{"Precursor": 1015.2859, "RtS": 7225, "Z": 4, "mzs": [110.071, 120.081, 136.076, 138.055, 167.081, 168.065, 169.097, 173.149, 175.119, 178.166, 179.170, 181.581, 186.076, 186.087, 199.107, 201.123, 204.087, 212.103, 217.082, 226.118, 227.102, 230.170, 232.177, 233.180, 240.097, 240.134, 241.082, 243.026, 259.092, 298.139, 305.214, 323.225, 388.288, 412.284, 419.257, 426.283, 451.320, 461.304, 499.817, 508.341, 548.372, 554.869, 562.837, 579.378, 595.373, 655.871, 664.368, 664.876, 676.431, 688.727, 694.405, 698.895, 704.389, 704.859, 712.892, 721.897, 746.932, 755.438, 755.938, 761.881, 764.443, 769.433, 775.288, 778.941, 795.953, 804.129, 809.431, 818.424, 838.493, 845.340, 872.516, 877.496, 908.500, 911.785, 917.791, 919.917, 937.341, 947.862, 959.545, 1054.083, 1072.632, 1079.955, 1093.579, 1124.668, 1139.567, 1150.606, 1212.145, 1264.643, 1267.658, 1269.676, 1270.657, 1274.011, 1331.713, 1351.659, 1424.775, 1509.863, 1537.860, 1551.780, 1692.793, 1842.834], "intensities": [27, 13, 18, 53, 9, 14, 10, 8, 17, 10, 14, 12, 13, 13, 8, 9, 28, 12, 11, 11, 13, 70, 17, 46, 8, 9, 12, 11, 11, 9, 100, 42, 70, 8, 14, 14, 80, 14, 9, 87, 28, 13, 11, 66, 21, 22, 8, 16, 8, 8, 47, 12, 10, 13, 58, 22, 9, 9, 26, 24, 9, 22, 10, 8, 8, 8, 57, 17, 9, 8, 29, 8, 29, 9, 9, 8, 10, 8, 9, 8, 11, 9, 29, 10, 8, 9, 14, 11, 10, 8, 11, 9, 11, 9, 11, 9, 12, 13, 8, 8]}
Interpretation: (tmtpro)-NK(tmtpro)FGS(ph)ADNIPNLK(tmtpro)DSLEEGQVDDAGK(tmtpro) [firm, 99%]
Modifications: a TMTpro tag on the N-terminus, a TMTpro tag on K2, phosphorylation on S5, a TMTpro tag on K13 and a TMTpro tag on K26
Elemental formula: C148[13C]28H286N37[15N]8O60P
Theoretical neutral mass: 4057.1151 Da
Error: -0.2 ppm
Intensity explained: 43%
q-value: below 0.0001
Taxon: Homo sapiens
Ion assignments: Imm-F at 120.081 | whole tag at 305.214 | b1 at 419.257 | b2²⁺ at 426.283 | y1 at 451.320 | b3²⁺ at 499.817 | y2 at 508.341 | b5-H3PO4²⁺ at 562.837 | y3 at 579.378 | b7-H3PO4²⁺ at 655.871 | y4 at 694.405 | b7²⁺ at 704.859 | b8-H3PO4²⁺ at 712.892 | b8²⁺ at 761.881 | b9-H3PO4²⁺ at 769.433 | y5 at 809.431 | b9²⁺ at 818.424 | int PNLK(tmtpro)D at 872.516 | y6 at 908.500 | int PNLK(tmtpro)DS at 959.545 | y8 at 1093.579 | b5-H3PO4 at 1124.668 | y17²⁺ at 1212.145 | y10 at 1351.659 | b8-H3PO4 at 1424.775 | b9-H3PO4 at 1537.860 | y12 at 1551.780

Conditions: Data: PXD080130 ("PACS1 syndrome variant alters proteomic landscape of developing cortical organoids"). The sample derives from Homo sapiens. Sample details: material: cortical organoids. Protease: trypsin. Tandem mass spectra were obtained on Orbitrap Fusion Lumos by means of HCD fragmentation.